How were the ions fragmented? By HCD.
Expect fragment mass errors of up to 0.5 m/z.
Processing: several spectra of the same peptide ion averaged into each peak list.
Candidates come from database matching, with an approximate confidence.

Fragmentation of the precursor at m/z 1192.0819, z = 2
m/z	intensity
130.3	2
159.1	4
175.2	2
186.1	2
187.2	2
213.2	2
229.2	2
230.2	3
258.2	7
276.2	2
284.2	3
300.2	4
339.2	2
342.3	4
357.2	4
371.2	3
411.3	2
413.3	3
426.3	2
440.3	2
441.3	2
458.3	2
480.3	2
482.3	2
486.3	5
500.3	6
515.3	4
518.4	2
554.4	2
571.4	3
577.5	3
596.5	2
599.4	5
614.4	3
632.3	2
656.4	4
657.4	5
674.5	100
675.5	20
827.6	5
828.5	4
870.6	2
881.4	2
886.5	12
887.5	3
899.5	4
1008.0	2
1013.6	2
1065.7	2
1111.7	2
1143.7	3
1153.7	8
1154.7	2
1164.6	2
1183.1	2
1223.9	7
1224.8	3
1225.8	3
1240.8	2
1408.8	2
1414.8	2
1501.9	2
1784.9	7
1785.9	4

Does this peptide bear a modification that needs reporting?
No, none to report.

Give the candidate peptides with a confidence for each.
WAVELPDASSSSPAVPDPPGFTR [0.99]

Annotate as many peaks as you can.
674.5 [y6], 675.5 [y6 isotope], 886.5 [y8], 1153.7 [y11], 1784.9 [y18], 486.3 [b4], 599.4 [b5], 657.4 [y6-NH3], 357.2 [b3], 1785.9 [y18 isotope], 656.4 [y6-H2O], 571.4 [a5], 1143.7 [b11], 230.2 [a2], 887.5 [y8 isotope], 1414.8 [y14], 1501.9 [y15], 480.3 [y4], 458.3 [a4], 175.2 [y1], 1240.8 [y12], 1154.7 [y11 isotope], 339.2 [b3-H2O], 276.2 [y2]

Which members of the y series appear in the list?
y1, y2, y4, y6, y8, y11, y12, y14, y15 and y18.